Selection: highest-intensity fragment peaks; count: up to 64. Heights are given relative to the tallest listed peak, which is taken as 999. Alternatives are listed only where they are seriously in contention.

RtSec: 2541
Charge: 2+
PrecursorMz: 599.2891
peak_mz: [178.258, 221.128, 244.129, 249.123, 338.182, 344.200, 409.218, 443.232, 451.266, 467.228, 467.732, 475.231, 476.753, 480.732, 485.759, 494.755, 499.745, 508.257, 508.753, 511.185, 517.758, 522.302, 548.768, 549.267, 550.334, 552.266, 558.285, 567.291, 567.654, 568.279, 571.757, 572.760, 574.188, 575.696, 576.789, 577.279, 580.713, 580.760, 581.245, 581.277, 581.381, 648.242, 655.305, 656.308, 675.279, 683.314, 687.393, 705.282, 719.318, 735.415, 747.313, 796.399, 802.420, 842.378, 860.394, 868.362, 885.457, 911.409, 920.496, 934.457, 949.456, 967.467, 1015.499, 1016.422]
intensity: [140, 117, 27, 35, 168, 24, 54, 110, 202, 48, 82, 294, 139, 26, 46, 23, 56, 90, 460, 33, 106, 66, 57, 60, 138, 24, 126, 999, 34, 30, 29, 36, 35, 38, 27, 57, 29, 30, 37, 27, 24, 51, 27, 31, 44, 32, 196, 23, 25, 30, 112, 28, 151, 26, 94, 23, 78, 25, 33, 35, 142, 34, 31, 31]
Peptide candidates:
- TFM[Oxidation]DHVLRY 0.99
Modifications: oxidation on M3; Precursor mass error: -1.0 ppm; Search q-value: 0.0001; Protein match: ATP-citrate synthase (ACLY, P53396); Residues: 696-704; Organism: Homo sapiens; Residues the ladder does not order: none
Marked peaks: 338.182 is y2 +RY, 451.266 is y3 +L, 550.334 is y4 +V, 687.393 is y5 +H, 344.200 is y5++, 802.420 is y6 +D, 949.456 is y7 +M[Oxidation], 475.231 is y7++, 548.768 is y8++ +F, 249.123 is b2 +TF, 511.185 is b4 +M[Oxidation]D, 648.242 is b5 +H, 747.313 is b6 +V, 860.394 is b7 +L, 508.753 is b8++ +R, 885.457 is y7-CH4SO, 443.232 is y7-CH4SO++, 683.314 is b6-CH4SO, 796.399 is b7-CH4SO, 842.378 is b7-H2O, 499.745 is b8-H2O++, 221.128 is a2, 719.318 is a6, 567.291 is precursor-CH4SO++, 549.267 is y8++ isotope

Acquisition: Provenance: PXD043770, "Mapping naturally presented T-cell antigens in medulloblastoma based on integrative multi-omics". Material from Homo sapiens was analysed. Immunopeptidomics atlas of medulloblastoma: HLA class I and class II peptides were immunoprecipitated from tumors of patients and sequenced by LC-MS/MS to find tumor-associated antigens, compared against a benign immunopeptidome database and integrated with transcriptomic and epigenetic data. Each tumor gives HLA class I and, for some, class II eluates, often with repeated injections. Sample conditions: material: brain tumor tissue; clinical group: medulloblastoma; extract: HLA class I immunoprecipitation (W6/32). Enzyme: none (no digestion step). Spectra were acquired by CID fragmentation; the instrument was Orbitrap Fusion Lumos.